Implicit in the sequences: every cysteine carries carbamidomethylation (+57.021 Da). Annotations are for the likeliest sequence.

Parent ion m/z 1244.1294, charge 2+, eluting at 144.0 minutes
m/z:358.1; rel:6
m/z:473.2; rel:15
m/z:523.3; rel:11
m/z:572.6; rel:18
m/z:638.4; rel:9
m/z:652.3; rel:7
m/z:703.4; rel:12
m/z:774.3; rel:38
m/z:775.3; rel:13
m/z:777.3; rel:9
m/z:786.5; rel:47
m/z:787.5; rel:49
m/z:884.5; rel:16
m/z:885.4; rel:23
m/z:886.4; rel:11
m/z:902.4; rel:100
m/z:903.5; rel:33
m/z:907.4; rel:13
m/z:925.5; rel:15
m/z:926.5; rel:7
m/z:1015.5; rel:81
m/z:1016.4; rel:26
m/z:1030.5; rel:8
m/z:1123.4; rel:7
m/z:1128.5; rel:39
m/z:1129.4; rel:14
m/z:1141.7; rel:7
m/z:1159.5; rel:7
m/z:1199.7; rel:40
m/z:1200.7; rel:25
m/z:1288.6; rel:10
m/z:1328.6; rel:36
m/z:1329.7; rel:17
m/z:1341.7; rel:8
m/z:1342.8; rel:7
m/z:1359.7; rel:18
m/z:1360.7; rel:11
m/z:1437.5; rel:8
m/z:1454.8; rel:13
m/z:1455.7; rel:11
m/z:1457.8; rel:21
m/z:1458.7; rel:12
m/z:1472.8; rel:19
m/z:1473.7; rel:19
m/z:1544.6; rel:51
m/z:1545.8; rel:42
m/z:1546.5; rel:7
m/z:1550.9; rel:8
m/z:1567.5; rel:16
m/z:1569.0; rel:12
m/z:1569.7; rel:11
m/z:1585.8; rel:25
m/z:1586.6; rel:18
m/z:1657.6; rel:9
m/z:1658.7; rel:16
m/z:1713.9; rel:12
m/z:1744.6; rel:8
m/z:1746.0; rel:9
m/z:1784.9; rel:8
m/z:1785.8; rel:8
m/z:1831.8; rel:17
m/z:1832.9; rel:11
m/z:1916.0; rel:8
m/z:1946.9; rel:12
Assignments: 358.1 y3 +NPK, 473.2 y4 +D, 703.4 y6 +MV, 774.3 y7 +A, 902.4 y8 +Q, 1015.5 y9 +I, 1128.5 y10 +L, 1199.7 y11 +A, 1328.6 y12 +E, 1457.8 y13 +E, 1544.6 y14 +S, 1657.6 y15 +L, 1831.8 y17 +SS, 1946.9 y18 +D, 1123.4 y21++ +NLA, 1030.5 b10, 1159.5 b11 +E, 1288.6 b12 +E, 1359.7 b13 +A, 1472.8 b14 +L, 1585.8 b15 +I, 1713.9 b16 +Q, 1784.9 b17 +A, 1916.0 b18 +M, 884.5 y8-H2O, 885.4 y8-NH3, 523.3 b5-H2O, 638.4 b6-H2O, 925.5 b9-H2O, 1141.7 b11-H2O, 1341.7 b13-H2O, 1454.8 b14-H2O, 775.3 y7 isotope, 886.4 y8-NH3 isotope, 903.5 y8 isotope, 1016.4 y9 isotope, 1129.4 y10 isotope, 1200.7 y11 isotope, 1329.7 y12 isotope, 1342.8 b13-H2O isotope, 1360.7 b13 isotope, 1458.7 y13 isotope, 1473.7 b14 isotope, 1545.8 y14 isotope, 1586.6 b15 isotope, 1785.8 b17 isotope, 1832.9 y17 isotope
Peptide call: ELNLADSSLSEEALIQAMVDNPK 0.99
Molecular formula: C105H175N27O40S
Mass error: +9.3 ppm
Intensity explained: 79%
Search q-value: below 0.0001

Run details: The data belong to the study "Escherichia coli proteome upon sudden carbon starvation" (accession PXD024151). Taxonomy: Escherichia coli. Experimental condition: material: cells. The proteins had been digested by trypsin. MS/MS on LTQ Orbitrap Elite, fragmentation by CID. Expect fragment mass errors of up to 0.5 m/z.